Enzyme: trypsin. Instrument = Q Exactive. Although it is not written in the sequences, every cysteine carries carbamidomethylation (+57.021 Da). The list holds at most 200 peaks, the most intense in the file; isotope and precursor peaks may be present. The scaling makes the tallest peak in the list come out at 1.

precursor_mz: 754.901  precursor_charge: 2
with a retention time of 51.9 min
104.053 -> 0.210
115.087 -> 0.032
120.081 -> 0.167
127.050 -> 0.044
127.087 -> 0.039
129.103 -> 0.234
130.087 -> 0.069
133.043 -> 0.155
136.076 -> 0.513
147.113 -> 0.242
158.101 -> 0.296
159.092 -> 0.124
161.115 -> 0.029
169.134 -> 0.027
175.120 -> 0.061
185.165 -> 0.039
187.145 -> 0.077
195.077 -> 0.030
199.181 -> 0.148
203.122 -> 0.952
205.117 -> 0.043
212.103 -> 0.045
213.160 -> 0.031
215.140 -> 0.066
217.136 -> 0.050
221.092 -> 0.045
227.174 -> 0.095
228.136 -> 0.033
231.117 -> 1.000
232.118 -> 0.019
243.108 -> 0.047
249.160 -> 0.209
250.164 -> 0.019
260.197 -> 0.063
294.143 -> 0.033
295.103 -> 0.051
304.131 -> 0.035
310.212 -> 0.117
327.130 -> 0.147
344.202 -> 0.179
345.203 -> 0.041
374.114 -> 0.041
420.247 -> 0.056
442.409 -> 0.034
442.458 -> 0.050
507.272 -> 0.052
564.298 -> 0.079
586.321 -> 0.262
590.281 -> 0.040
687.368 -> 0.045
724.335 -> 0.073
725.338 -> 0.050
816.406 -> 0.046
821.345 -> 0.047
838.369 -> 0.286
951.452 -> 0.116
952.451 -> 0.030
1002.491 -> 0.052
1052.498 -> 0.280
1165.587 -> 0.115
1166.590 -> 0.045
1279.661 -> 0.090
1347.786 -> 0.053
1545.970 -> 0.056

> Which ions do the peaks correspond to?
147.113 is y1 +K; 420.247 is y4 +SSV; 507.272 is y5 +S; 564.298 is y6 +G; 724.335 is y7 +C; 838.369 is y8 +N; 951.452 is y9 +L; 1052.498 is y10 +T; 1165.587 is y11 +L; 231.117 is b2 +MV; 344.202 is b3 +I; 1002.491 is b9; 129.103 is y1-H2O; 130.087 is y1-NH3; 821.345 is y8-NH3; 203.122 is a2; 185.165 is internal VI-CO; 187.145 is internal LT-CO; 199.181 is internal IL-CO; 213.160 is internal VI; 215.140 is internal LT; 227.174 is internal IL; 228.136 is internal LN; 104.053 is imm(M); 133.043 is imm(C(cam)); 232.118 is b2 iso1; 345.203 is b3 iso1; 725.338 is y7 iso1; 952.451 is y9 iso1; 1166.590 is y11 iso1

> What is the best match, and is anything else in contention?
MVILTLNCGSSSVK - 99%

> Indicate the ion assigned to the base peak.
m/z 231.117 is b2: the first 2 residues (MV), charge 1+.